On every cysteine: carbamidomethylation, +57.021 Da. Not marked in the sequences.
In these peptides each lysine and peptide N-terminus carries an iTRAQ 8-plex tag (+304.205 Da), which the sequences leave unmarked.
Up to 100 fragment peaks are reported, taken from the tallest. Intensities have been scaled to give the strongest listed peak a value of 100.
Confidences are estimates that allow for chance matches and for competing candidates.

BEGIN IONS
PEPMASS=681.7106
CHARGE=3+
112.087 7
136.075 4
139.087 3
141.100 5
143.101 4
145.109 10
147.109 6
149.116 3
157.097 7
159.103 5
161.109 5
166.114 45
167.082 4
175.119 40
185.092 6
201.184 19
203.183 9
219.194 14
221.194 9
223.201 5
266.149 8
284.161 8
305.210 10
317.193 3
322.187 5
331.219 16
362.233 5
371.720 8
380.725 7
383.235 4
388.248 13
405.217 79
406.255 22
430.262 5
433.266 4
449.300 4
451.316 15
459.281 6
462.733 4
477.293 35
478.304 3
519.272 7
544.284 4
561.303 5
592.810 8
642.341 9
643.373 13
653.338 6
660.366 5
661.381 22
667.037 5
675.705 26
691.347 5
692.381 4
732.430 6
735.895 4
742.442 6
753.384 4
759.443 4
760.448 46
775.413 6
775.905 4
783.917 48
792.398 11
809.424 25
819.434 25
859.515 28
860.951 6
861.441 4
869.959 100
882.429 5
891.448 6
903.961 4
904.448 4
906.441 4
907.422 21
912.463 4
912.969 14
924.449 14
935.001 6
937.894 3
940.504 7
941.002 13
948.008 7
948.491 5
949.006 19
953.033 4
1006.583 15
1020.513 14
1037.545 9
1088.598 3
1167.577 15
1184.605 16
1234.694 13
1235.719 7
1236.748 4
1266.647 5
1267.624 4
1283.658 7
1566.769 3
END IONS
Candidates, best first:
1) TAPSVVFIDTFTERR (confidence 0.99)
Modified residues: only the fixed ones | Calculated mass: 2042.1103 Da | Error: -0.2 ppm | Explained intensity: 62% | From protein: PDZ domain-containing protein (PTTT1_LOCUS6723, A0A8J9WZH8) | Protein's organism: Phaeodactylum tricornutum | Precursor neutral mass: 2042.110 Da
Annotation:
| m/z | ion |
|---|---|
| 175.12 | y1 |
| 331.22 | y2 |
| 166.11 | y2²⁺ |
| 561.30 | y4 |
| 809.42 | y6 |
| 405.22 | y6²⁺ |
| 924.45 | y7 |
| 462.73 | y7²⁺ |
| 1037.55 | y8 |
| 519.27 | y8²⁺ |
| 1184.61 | y9 |
| 592.81 | y9²⁺ |
| 1283.66 | y10 |
| 642.34 | y10²⁺ |
| 783.92 | y13²⁺ |
| 819.43 | y14²⁺ |
| 406.26 | b1 |
| 477.29 | b2 |
| 661.38 | b4 |
| 760.45 | b5 |
| 859.52 | b6 |
| 1006.58 | b7 |
| 1234.69 | b9 |
| 935.00 | b14²⁺ |
| 544.28 | y4-NH3 |
| 691.35 | y5-NH3 |
| 792.40 | y6-NH3 |
| 906.44 | y7-H2O |
| 907.42 | y7-NH3 |
| 1020.51 | y8-NH3 |
| 1167.58 | y9-NH3 |
| 1266.65 | y10-NH3 |
| 775.41 | y13-NH3²⁺ |
| 459.28 | b2-H2O |
| 643.37 | b4-H2O |
| 742.44 | b5-H2O |
| 449.30 | a2 |
| 675.71 | p-H2O³⁺ |
| 157.10 | PS-CO internal |
| 167.08 | PS-H2O internal |
| 185.09 | PS internal |
| 266.15 | PSV-H2O internal |
| 284.16 | PSV internal |
| 112.09 | immonium R-NH3 |
| 305.21 | cleaved tag |

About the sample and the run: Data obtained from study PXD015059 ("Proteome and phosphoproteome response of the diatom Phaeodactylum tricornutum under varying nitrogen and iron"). The analysed material came from Phaeodactylum tricornutum. Conditions of this sample: material: cells. Protease for the digest: trypsin. Acquired on LTQ Orbitrap Velos.